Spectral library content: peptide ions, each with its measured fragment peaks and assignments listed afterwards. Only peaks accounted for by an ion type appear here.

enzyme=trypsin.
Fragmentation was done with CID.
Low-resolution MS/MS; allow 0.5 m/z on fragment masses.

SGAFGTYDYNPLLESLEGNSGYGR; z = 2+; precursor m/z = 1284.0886
539.2 0.134 (y5), 666.2 0.140 (b7-H2O), 710.2 0.710 (y7), 711.2 0.221 (y7 13C)
781.2 0.106 (b8-H2O), 799.3 0.107 (b8), 839.2 0.411 (y8), 840.2 0.231 (y8 13C)
944.2 0.120 (b9-H2O), 945.3 0.093 (b9-H2O 13C), 952.3 0.208 (y9), 953.4 0.111 (y9 13C)
962.3 0.116 (b9), 1022.4 0.160 (y10-NH3), 1023.5 0.086 (y10-NH3 13C), 1039.3 1.000 (y10)
1040.3 0.681 (y10 13C), 1058.3 0.190 (b10-H2O), 1059.2 0.352 (b10-NH3), 1060.2 0.185 (b10-NH3 13C)
1076.3 0.207 (b10), 1102.9 0.115 (y20²⁺), 1151.4 0.141 (y11-NH3), 1168.3 0.796 (y11)
1169.4 0.409 (y11 13C), 1176.6 0.229 (y21²⁺), 1240.4 0.436 (y23²⁺), 1264.5 0.105 (y12-NH3)
1265.5 0.081 (y12-NH3 13C), 1399.5 0.128 (b13), 1400.5 0.131 (b13 13C), 1491.6 0.744 (y14)
1605.6 0.284 (y15), 1606.6 0.331 (y15 13C), 1711.6 0.096 (b16-NH3), 1768.6 0.129 (y16)
1883.7 0.142 (y17), 1884.7 0.204 (y17 13C)
Estimated probability: 0.99

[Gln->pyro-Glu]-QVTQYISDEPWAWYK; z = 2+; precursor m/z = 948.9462
310.1 0.223 (y2), 496.1 0.393 (y3), 567.2 0.130 (y4), 603.2 0.568 (b5)
716.3 0.760 (b6), 717.2 0.302 (b6 13C), 803.4 0.246 (b7), 843.9 0.542 (y13²⁺)
850.4 0.329 (y6), 940.0 0.246 (p-H2O²⁺), 979.6 0.341 (y7), 1047.3 0.248 (b9)
1048.4 0.161 (b9 13C), 1181.5 1.000 (y9), 1182.5 0.673 (y9 13C), 1401.5 0.346 (b12)
1587.7 0.343 (b13), 1588.6 0.391 (b13 13C)
Estimated probability: 0.99

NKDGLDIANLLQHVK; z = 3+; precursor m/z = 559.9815
383.1 0.200 (y3), 511.2 0.457 (y4), 518.3 0.237 (y9²⁺), 528.2 0.386 (b5)
624.3 0.564 (y5), 643.2 0.336 (b6), 644.1 0.145 (b6 13C), 648.5 0.159 (b12²⁺)
661.0 0.483 (y12²⁺), 717.0 0.296 (b13²⁺), 718.3 1.000 (y13²⁺), 737.3 0.189 (y6)
756.4 0.180 (b7), 782.3 0.127 (y14²⁺), 851.5 0.297 (y7), 852.4 0.141 (y7 13C)
922.4 0.171 (y8), 941.4 0.173 (b9)
Estimated probability: 0.99

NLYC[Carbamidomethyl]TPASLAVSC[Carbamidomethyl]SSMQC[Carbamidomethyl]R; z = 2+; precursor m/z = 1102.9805
391.1 0.125 (b3), 463.1 0.084 (y3), 594.2 0.102 (y4), 681.2 0.095 (y5)
768.2 0.139 (y6), 777.4 0.103 (y14²⁺), 820.1 0.103 (b7), 907.8 0.185 (y16²⁺)
928.2 0.280 (y7), 929.2 0.121 (y7 13C), 989.5 0.370 (y17²⁺), 1015.3 1.000 (y8)
1016.3 0.518 (y8 13C), 1020.4 0.168 (b9), 1021.5 0.092 (b9 13C), 1114.3 0.390 (y9)
1115.3 0.274 (y9 13C), 1172.4 0.107 (b11-H2O), 1185.3 0.338 (y10), 1186.4 0.297 (y10 13C)
1190.5 0.258 (b11), 1298.4 0.228 (y11), 1299.6 0.087 (y11 13C), 1385.4 0.226 (y12)
1386.4 0.180 (y12 13C), 1553.5 0.406 (y14), 1554.5 0.449 (y14 13C), 1654.5 0.118 (y15)
1655.7 0.120 (y15 13C)
Estimated probability: 0.99